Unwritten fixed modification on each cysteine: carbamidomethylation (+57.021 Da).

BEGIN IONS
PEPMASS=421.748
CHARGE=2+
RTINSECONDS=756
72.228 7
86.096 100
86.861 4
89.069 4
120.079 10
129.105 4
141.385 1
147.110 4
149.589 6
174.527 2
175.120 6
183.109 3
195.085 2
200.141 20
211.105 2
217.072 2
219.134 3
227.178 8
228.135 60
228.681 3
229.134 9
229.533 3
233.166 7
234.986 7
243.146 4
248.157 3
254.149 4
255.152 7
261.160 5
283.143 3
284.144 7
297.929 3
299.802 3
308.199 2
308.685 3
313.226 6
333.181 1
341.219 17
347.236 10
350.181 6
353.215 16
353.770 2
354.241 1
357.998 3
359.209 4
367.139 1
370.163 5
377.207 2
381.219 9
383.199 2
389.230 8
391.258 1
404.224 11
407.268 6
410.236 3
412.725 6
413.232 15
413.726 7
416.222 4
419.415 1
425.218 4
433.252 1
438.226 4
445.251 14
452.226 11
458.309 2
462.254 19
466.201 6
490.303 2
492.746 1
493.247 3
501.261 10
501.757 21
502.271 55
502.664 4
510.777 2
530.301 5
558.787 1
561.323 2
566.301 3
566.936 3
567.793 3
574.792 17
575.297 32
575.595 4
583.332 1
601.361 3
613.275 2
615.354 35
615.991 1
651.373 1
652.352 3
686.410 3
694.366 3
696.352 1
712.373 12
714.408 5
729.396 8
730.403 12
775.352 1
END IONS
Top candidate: LNLGGNVR 90%
PTMs: none | Formula: C35H63N13O11 | Theoretical neutral mass: 841.4770 Da | Backbone bonds with an ion: 5 of 7 | Precursor neutral mass: 841.481 Da | Stretches of unproven order: G5-V7
Peak identities: 175.120 is y1, 445.251 is y4, 502.271 is y5, 615.354 is y6, 729.396 is y7, 228.135 is b2, 341.219 is b3, 712.373 is y7-NH3, 211.105 is b2-NH3, 381.219 is b4-NH3, 200.141 is a2, 313.226 is a3, 413.232 is p-NH3^2+, 86.096 is imm L/I

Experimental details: Digestion was done with trypsin. Note that fragmentation was by CID.